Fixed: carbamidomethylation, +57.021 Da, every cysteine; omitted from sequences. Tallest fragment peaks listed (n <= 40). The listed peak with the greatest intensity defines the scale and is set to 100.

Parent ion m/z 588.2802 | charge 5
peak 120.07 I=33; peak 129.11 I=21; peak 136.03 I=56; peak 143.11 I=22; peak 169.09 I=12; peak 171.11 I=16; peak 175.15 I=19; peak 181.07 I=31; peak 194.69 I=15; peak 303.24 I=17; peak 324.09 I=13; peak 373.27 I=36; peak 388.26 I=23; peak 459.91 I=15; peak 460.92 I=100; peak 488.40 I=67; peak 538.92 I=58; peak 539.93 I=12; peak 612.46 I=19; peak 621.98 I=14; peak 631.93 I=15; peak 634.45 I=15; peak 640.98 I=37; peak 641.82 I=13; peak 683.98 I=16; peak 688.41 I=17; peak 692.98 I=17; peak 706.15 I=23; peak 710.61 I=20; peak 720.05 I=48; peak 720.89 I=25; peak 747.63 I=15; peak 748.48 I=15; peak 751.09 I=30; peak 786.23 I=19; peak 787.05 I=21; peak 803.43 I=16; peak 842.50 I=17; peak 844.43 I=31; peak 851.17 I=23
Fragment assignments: imm. F = 120.07; imm. Y = 136.03; a2 = 143.11; b2 = 171.11; y1 = 175.15; y3++ = 194.69; y3 = 388.26; y8++ = 459.91; y9++ = 488.40; y10++ = 538.92; y11++ = 612.46; y12++ = 640.98; b14++ = 683.98; y14++ = 751.09; y15++ = 786.23; y16++ = 851.17
Peptide: VAGADGLKTGHTEEAGYGFTGSAEQN[Deamidated]GRR 85%
Calculated monoisotopic mass: 2936.3649 Da | Backbone bonds with an ion: 11 of 28 | Precursor neutral mass: 2936.365 Da | Residues the ladder does not order: V1-A2, G3-E13, G16-Y17, S22-N26, G27-R28

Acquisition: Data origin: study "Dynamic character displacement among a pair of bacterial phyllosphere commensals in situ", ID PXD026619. Species listed for the study: Rhizobium sp. Leaf68 and Sphingomonas sp. Leaf257. The proteins were cleaved with trypsin. Note that the data were acquired on Orbitrap Fusion with HCD fragmentation. Fragment masses are of low resolution, good to about 0.5 m/z.